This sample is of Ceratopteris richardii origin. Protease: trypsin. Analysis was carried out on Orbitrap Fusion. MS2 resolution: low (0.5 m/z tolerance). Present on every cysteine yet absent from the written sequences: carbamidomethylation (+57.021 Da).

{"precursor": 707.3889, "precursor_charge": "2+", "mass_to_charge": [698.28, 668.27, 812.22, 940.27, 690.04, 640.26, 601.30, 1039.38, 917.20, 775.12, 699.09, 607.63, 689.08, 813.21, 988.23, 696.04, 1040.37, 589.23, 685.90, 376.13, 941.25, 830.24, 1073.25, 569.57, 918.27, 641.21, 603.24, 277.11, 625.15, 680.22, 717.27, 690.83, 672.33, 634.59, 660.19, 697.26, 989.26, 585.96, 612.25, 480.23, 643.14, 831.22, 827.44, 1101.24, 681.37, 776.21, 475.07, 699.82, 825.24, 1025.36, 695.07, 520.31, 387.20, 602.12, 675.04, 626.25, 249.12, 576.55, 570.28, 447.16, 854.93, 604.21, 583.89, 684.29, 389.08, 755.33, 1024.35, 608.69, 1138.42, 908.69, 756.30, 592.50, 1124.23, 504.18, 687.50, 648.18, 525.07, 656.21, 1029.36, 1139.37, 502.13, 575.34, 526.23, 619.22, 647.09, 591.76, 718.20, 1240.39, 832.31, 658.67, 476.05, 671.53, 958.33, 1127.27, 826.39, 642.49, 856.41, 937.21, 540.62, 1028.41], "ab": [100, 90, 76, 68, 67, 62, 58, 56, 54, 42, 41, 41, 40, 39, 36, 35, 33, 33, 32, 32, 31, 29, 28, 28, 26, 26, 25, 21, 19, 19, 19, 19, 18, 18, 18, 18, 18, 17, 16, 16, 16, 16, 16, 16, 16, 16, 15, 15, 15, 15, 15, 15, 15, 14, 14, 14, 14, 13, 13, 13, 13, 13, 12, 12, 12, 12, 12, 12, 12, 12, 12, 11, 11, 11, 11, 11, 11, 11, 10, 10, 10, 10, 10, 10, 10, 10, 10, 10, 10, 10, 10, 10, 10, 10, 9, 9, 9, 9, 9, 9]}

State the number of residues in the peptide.
13 residues long.

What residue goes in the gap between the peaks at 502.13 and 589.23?
The separation is 87.10, consistent with serine (S) at residue mass 87.03.

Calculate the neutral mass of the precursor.
The neutral mass is 1412.763 Da, from (m/z − 1.00728) × 2.

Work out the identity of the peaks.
{"389.08": "y3", "502.13": "y4", "589.23": "y5", "717.27": "y6", "830.24": "y7", "958.33": "y9", "1073.25": "y10", "601.30": "y11++", "825.24": "b8", "1025.36": "b10", "680.22": "b7-NH3", "698.28": "precursor-H2O++", "718.20": "y6 M+1", "826.39": "b8 M+1", "831.22": "y7 M+1"}

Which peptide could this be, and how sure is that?
IVQDGALQSLVDR (99%)

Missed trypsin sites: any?
No, none.

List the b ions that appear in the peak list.
b8 and b10.